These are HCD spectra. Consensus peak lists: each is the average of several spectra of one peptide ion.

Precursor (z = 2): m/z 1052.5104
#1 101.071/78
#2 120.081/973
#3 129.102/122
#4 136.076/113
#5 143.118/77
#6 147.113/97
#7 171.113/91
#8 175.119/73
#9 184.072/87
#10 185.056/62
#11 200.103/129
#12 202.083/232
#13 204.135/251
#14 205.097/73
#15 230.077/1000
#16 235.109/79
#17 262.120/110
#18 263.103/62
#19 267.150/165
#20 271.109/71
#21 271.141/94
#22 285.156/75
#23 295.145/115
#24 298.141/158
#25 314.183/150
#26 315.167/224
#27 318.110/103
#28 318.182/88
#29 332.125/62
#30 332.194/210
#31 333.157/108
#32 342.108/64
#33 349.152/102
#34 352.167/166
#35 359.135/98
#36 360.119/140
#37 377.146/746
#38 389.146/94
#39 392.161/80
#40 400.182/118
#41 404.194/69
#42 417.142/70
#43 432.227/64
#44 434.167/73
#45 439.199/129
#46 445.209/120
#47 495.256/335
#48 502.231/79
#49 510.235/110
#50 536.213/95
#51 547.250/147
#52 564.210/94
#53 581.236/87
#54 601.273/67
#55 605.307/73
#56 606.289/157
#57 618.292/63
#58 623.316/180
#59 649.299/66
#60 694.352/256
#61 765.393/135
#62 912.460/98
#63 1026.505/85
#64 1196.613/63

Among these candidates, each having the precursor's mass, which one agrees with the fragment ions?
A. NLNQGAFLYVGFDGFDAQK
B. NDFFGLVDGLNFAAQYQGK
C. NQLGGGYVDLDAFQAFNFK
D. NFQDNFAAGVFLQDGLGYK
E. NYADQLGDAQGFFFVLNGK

B: NDFFGLVDGLNFAAQYQGK.

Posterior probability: 99%
What each peak is:
230.08 b2
120.08 imm. F
377.15 b3
495.26 y4
694.35 y6
204.14 y2
202.08 a2
315.17 y3-NH3
332.19 y3
623.32 y5
352.17 int(FFG)
267.15 int(FF-CO)
606.29 y5-NH3
314.18 y3-H2O
360.12 b3-NH3
765.39 y7
200.10 int(AQ)
129.10 y1-H2O
400.18 int(DGLN)
295.15 int(FF)
136.08 imm. Y
262.12 int(NF)
333.16 int(NFA)
349.15 a3
912.46 y8
359.14 b3-H2O
147.11 y1
564.21 b5-NH3
271.14 int(AAQ)
171.11 int(GL)
318.18 int(FGL)
581.24 b5
1026.51 y9
235.11 int(DF-CO)
101.07 imm. Q
143.12 int(GL-CO)
285.16 int(GLN)
205.10 int(FG)
404.19 int(NFAA)
432.23 int(GLNF)
1196.61 y11
263.10 int(DF)